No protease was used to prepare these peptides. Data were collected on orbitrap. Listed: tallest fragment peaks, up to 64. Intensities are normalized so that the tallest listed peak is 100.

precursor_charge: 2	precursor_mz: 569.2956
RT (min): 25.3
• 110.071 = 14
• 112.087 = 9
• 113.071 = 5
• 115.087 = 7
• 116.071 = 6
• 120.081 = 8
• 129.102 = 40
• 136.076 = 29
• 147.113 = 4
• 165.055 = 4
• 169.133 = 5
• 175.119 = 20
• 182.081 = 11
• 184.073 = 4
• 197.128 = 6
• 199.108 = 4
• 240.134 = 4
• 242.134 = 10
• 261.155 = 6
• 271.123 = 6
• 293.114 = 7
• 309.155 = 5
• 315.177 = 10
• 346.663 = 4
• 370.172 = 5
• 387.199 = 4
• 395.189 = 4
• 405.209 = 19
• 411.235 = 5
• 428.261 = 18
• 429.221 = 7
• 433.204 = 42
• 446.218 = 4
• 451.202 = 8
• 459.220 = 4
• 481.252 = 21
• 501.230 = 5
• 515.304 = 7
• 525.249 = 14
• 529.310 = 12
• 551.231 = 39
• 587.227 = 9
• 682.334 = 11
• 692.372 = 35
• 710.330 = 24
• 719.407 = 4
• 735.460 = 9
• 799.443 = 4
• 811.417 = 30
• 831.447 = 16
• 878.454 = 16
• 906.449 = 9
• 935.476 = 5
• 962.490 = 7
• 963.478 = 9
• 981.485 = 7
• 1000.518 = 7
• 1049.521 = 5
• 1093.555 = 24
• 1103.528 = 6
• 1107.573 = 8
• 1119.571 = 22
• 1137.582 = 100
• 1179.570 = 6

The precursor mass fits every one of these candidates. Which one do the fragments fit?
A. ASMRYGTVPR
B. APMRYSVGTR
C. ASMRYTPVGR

The answer is C. Number of matched b and y ions: 5 for A, 2 for B and 8 for C.

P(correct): 0.99
Ion assignments: [(175.119, "y1"), (428.261, "y4"), (529.310, "y5"), (692.372, "y6"), (446.218, "b4"), (710.330, "b6"), (906.449, "b8"), (963.478, "b9"), (411.235, "y4-NH3"), (831.447, "y7-NH3"), (962.490, "y8-NH3"), (481.252, "y8-H2O 2+"), (1049.521, "y9-NH3"), (346.663, "b6-H2O 2+"), (395.189, "b7-H2O 2+"), (682.334, "a6"), (878.454, "a8"), (935.476, "a9"), (1137.582, "prec"), (112.087, "imm R-NH3"), (136.076, "imm Y")]